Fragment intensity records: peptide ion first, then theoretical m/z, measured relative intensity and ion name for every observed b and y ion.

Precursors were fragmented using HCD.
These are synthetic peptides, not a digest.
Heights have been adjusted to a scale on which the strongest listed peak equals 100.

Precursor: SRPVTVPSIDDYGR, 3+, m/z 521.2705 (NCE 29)
175.119 2 y(1)
232.140 3 y(2)
244.140 4 b(2)
271.158 2 b(5)(2+)
320.692 3 b(6)(2+)
369.219 3 b(7)(2+)
369.674 2 y(6)(2+)
395.204 22 y(3)
440.262 4 b(4)
461.717 100 y(8)(2+)
510.231 15 y(4)
541.309 47 b(5)
625.258 46 y(5)
640.378 99 b(6)
738.342 26 y(6)
824.462 10 b(8)
825.374 40 y(7)
922.427 50 y(8)

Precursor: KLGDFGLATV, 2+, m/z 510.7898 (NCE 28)
118.086 32 y(1)
219.134 73 y(2)
242.186 2 b(2)
290.171 6 y(3)
366.208 4 b(7)(2+)
401.727 5 b(8)(2+)
414.235 6 b(4)
452.250 17 b(9)(2+)
618.325 13 b(6)
731.409 52 b(7)
802.446 100 b(8)
903.493 43 b(9)

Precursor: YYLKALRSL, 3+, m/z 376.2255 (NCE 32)
132.102 2 y(1)
219.134 1 y(2)
327.134 3 b(2)
344.229 21 y(6)(2+)
375.235 13 y(3)
400.771 5 y(7)(2+)
482.303 3 y(8)(2+)
488.319 24 y(4)
559.356 100 y(5)
687.451 70 y(6)
800.535 10 y(7)